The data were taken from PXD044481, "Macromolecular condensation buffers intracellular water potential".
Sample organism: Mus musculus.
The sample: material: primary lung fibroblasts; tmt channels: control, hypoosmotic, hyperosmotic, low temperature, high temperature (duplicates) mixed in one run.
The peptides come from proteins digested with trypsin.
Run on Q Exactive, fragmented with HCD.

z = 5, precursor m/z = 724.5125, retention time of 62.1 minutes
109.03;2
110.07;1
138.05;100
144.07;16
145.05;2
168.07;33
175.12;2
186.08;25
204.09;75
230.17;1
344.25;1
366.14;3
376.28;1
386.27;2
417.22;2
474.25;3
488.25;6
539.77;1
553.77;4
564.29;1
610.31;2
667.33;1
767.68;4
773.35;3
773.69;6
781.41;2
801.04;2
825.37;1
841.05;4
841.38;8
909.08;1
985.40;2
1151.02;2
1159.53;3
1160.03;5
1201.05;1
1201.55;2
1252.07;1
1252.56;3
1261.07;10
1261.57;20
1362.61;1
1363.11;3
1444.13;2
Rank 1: [+229.1629]-RHEEGHMLN[+1298.4760]C[+57.0215]TC[+57.0215]FGQGR via the M+2 peak (90%)
Mods: a TMT 6/10/11-plex tag on the N-terminus, an N-glycan of composition HexNAc4Hex3 on N9, carbamidomethylation on C10 and carbamidomethylation on C12
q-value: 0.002
Ions assigned: 110.07 [H immonium], 138.05 [HexNAc fragment], 144.07 [HexNAc fragment], 168.07 [HexNAc-2H2O], 175.12 [y1], 186.08 [HexNAc-H2O], 204.09 [HexNAc], 230.17 [tag ion], 366.14 [HexHexNAc], 386.27 [b1], 417.22 [y4], 488.25 [b6^2+], 553.77 [b7^2+], 564.29 [y5], 610.31 [b8^2+], 667.33 [b9^2+], 773.35 [Y0^3+], 773.69 [Y0^3+ iso1], 781.41 [b4], 825.37 [y7], 841.05 [Y1^3+], 841.38 [Y1^3+ iso1], 985.40 [y8], 1159.53 [Y0^2+], 1160.03 [Y0^2+ iso1], 1261.07 [Y1^2+], 1261.57 [Y1^2+ iso1], 1362.61 [Y2^2+], 1363.11 [Y2^2+ iso1]